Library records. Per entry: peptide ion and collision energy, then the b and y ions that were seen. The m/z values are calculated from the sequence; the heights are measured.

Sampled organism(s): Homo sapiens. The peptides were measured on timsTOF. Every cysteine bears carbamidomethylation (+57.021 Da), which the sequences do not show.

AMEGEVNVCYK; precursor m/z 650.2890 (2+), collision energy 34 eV
m/z: 470.21 Int.: 82.8 [y3]
m/z: 617.26 Int.: 23.1 [b6]
m/z: 683.32 Int.: 100.0 [y5]
m/z: 782.39 Int.: 33.5 [y6]
m/z: 911.43 Int.: 14.5 [y7]
m/z: 968.45 Int.: 19.5 [y8]
m/z: 1097.49 Int.: 8.6 [y9]

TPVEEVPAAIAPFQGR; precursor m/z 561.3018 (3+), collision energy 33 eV
m/z: 302.66 Int.: 48.2 [y5^2+]
m/z: 338.18 Int.: 48.7 [y6^2+]
m/z: 360.20 Int.: 18.3 [y3]
m/z: 427.22 Int.: 36.2 [b4]
m/z: 507.27 Int.: 50.9 [y4]
m/z: 556.26 Int.: 69.2 [b5]
m/z: 604.32 Int.: 100.0 [y5]
m/z: 655.33 Int.: 26.8 [b6]
m/z: 675.36 Int.: 36.6 [y6]
m/z: 752.38 Int.: 24.1 [b7]
m/z: 788.44 Int.: 20.1 [y7]
m/z: 823.42 Int.: 19.6 [b8]
m/z: 859.48 Int.: 21.0 [y8]
m/z: 894.46 Int.: 60.7 [b9]
m/z: 930.52 Int.: 17.9 [y9]
m/z: 1007.54 Int.: 12.1 [b10]

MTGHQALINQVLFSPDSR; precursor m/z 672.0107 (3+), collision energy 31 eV
m/z: 426.72 Int.: 21.6 [b8^2+]
m/z: 474.23 Int.: 39.1 [y4]
m/z: 483.74 Int.: 12.1 [b9^2+]
m/z: 524.77 Int.: 33.0 [y9^2+]
m/z: 547.77 Int.: 13.5 [b10^2+]
m/z: 555.23 Int.: 13.7 [b5]
m/z: 561.26 Int.: 23.8 [y5]
m/z: 597.31 Int.: 13.5 [b11^2+]
m/z: 626.27 Int.: 13.7 [b6]
m/z: 708.33 Int.: 21.6 [y6]
m/z: 739.36 Int.: 27.0 [b7]
m/z: 821.42 Int.: 100.0 [y7]
m/z: 852.44 Int.: 10.8 [b8]
m/z: 920.46 Int.: 5.6 [b17^2+]
m/z: 920.48 Int.: 13.9 [y8]
m/z: 966.48 Int.: 19.3 [b9]
m/z: 1094.54 Int.: 13.9 [b10]
m/z: 1193.61 Int.: 13.3 [b11]

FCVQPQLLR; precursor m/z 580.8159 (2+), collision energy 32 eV
m/z: 288.20 Int.: 24.8 [y2]
m/z: 308.11 Int.: 17.3 [b2]
m/z: 401.29 Int.: 28.6 [y3]
m/z: 535.23 Int.: 33.8 [b4]
m/z: 626.40 Int.: 100.0 [y5]
m/z: 754.46 Int.: 35.0 [y6]
m/z: 853.53 Int.: 34.6 [y7]
m/z: 873.43 Int.: 23.3 [b7]
m/z: 1013.56 Int.: 24.1 [y8]

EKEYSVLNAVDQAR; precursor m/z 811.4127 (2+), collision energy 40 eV
m/z: 550.25 Int.: 87.5 [b4]
m/z: 588.31 Int.: 59.7 [y5]
m/z: 659.35 Int.: 61.1 [y6]
m/z: 773.39 Int.: 90.3 [y7]
m/z: 886.47 Int.: 100.0 [y8]
m/z: 1072.57 Int.: 26.4 [y10]
m/z: 1235.64 Int.: 65.3 [y11]

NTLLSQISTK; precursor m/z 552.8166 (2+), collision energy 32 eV
m/z: 329.18 Int.: 31.4 [b3]
m/z: 335.19 Int.: 64.8 [y3]
m/z: 448.28 Int.: 98.7 [y4]
m/z: 529.30 Int.: 63.5 [b5]
m/z: 663.37 Int.: 83.6 [y6]
m/z: 770.44 Int.: 43.4 [b7]
m/z: 776.45 Int.: 100.0 [y7]
m/z: 889.54 Int.: 45.9 [y8]

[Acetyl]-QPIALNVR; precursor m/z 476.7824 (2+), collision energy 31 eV
m/z: 381.21 Int.: 28.0 [b3]
m/z: 388.23 Int.: 25.6 [y3]
m/z: 452.25 Int.: 28.9 [b4]
m/z: 501.31 Int.: 27.5 [y4]
m/z: 565.33 Int.: 51.7 [b5]
m/z: 572.35 Int.: 100.0 [y5]

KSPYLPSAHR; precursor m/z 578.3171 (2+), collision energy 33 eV
m/z: 216.13 Int.: 28.5 [b2]
m/z: 313.19 Int.: 23.1 [b3]
m/z: 470.25 Int.: 54.8 [y4]
m/z: 567.30 Int.: 100.0 [y5]
m/z: 589.33 Int.: 58.6 [b5]
m/z: 680.38 Int.: 41.9 [y6]
m/z: 843.45 Int.: 37.1 [y7]
m/z: 844.46 Int.: 37.1 [b8]
m/z: 940.50 Int.: 28.5 [y8]
m/z: 981.52 Int.: 28.5 [b9]
m/z: 1027.53 Int.: 40.3 [y9]

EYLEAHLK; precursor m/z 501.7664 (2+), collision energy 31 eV
m/z: 293.11 Int.: 95.0 [b2]
m/z: 468.29 Int.: 100.0 [y4]
m/z: 597.34 Int.: 50.4 [y5]
m/z: 710.42 Int.: 74.4 [y6]
m/z: 873.48 Int.: 44.6 [y7]

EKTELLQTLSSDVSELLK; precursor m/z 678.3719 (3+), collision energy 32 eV
m/z: 421.73 Int.: 100.0 [b7^2+]
m/z: 472.26 Int.: 52.4 [b8^2+]
m/z: 488.24 Int.: 41.9 [b4]
m/z: 589.36 Int.: 9.5 [y5]
m/z: 601.32 Int.: 66.7 [b5]
m/z: 688.42 Int.: 45.7 [y6]
m/z: 714.40 Int.: 74.3 [b6]
m/z: 803.45 Int.: 62.8 [y7]
m/z: 842.46 Int.: 41.9 [b7]
m/z: 890.48 Int.: 69.5 [y8]
m/z: 943.51 Int.: 60.0 [b8]
m/z: 977.51 Int.: 58.1 [y9]
m/z: 1090.60 Int.: 58.1 [y10]

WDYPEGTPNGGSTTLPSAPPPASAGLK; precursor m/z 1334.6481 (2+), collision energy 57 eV
m/z: 388.26 Int.: 31.7 [y4]
m/z: 475.29 Int.: 26.7 [y5]
m/z: 643.38 Int.: 42.2 [y7]
m/z: 691.27 Int.: 45.6 [b5]
m/z: 740.43 Int.: 41.1 [y8]
m/z: 837.48 Int.: 100.0 [y9]
m/z: 849.34 Int.: 25.6 [b7]
m/z: 908.52 Int.: 33.3 [y10]
m/z: 1092.60 Int.: 30.6 [y12]
m/z: 1205.69 Int.: 38.3 [y13]
m/z: 1608.86 Int.: 23.9 [y18]

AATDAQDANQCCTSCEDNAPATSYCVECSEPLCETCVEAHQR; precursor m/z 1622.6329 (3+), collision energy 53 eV
m/z: 511.27 Int.: 67.7 [y4]
m/z: 558.25 Int.: 43.8 [b6]
m/z: 640.32 Int.: 34.6 [y5]
m/z: 673.28 Int.: 47.7 [b7]
m/z: 739.38 Int.: 44.6 [y6]
m/z: 750.34 Int.: 57.7 [y12^2+]
m/z: 814.86 Int.: 86.1 [y13^2+]
m/z: 858.38 Int.: 53.1 [y14^2+]
m/z: 938.39 Int.: 31.5 [y15^2+]
m/z: 986.42 Int.: 100.0 [b10]
m/z: 1002.91 Int.: 66.2 [y16^2+]
m/z: 1129.51 Int.: 29.2 [y9]
m/z: 1132.46 Int.: 54.6 [y18^2+]
m/z: 1392.08 Int.: 59.2 [y23^2+]
m/z: 1628.72 Int.: 7.7 [y13]

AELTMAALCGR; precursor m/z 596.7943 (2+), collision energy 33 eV
m/z: 201.09 Int.: 52.1 [b2]
m/z: 314.17 Int.: 33.3 [b3]
m/z: 392.17 Int.: 33.3 [y3]
m/z: 415.22 Int.: 16.7 [b4]
m/z: 505.26 Int.: 31.7 [y4]
m/z: 576.29 Int.: 76.4 [y5]
m/z: 647.33 Int.: 64.5 [y6]
m/z: 778.37 Int.: 27.4 [y7]
m/z: 879.42 Int.: 100.0 [y8]
m/z: 961.45 Int.: 23.1 [b9]
m/z: 992.50 Int.: 17.7 [y9]
m/z: 1018.47 Int.: 12.4 [b10]